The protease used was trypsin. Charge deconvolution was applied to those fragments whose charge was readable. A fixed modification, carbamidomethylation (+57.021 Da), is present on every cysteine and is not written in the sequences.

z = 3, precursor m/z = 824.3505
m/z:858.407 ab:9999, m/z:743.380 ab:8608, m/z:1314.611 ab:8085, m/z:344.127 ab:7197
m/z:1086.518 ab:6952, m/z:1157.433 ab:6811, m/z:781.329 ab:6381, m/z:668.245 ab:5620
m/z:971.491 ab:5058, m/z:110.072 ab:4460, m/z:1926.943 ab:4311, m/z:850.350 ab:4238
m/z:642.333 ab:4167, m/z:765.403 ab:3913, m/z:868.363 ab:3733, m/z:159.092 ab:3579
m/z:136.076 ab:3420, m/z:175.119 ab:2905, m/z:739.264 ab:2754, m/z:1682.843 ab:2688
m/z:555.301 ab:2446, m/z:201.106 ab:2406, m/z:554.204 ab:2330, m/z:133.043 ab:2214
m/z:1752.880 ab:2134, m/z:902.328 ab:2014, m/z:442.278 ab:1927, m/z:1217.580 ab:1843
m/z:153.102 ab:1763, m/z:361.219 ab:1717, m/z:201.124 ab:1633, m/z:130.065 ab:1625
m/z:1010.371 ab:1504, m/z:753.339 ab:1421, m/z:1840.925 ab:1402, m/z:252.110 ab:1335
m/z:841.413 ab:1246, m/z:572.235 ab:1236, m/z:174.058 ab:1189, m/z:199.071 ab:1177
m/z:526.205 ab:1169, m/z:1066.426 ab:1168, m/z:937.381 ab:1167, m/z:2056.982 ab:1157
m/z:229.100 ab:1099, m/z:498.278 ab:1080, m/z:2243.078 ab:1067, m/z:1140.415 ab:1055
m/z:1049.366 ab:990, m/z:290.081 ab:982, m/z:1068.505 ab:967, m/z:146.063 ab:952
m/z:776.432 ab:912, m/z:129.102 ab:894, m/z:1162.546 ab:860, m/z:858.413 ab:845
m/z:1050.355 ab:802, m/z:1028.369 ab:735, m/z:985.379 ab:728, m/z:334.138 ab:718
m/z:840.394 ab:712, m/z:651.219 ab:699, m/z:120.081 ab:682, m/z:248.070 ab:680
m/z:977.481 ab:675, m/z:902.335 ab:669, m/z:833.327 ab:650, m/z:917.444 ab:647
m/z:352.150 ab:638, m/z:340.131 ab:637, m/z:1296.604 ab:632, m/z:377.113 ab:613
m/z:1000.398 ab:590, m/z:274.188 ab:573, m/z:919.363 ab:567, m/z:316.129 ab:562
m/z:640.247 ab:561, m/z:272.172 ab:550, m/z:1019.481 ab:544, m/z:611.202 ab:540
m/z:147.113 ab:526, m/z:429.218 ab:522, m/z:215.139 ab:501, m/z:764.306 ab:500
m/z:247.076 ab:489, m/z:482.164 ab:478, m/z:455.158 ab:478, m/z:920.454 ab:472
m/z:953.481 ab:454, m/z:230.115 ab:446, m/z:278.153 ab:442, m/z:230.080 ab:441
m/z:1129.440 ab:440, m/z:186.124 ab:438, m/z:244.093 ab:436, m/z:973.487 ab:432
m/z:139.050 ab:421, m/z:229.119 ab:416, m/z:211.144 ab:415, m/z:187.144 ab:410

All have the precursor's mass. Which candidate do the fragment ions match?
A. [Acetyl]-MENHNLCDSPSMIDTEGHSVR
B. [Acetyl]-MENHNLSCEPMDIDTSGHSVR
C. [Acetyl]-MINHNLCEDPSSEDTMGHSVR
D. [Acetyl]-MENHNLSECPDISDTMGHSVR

B

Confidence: firm, 99%
Peak annotations: 110.072 H immonium, 133.043 C(cam) immonium, 146.063 a1, 174.058 b1, 175.119 y1, 201.106 internal PM-CO, 201.124 internal LS, 229.100 internal PM, 229.119 internal DI, 244.093 internal EN, 247.076 internal MD, 248.070 internal SC, 252.110 internal NH, 274.188 y2, 278.153 y5^2, 290.081 internal CE, 344.127 internal PMD, 361.219 y3, 377.113 internal SCE, 498.278 y4, 526.205 a4, 554.204 b4, 555.301 y5, 572.235 internal PMDID, 640.247 a5, 642.333 y6, 651.219 b5-NH3, 668.245 b5, 743.380 y7, 753.339 a6, 764.306 b6-NH3, 781.329 b6, 840.394 y8-H2O, 850.350 b7-H2O, 858.407 y8, 868.363 b7, 953.481 y9-H2O, 971.491 y9, 1068.505 y10-H2O, 1086.518 y10, 1129.440 a9, 1140.415 b9-NH3, 1157.433 b9, 1296.604 y12-H2O, 1314.611 y12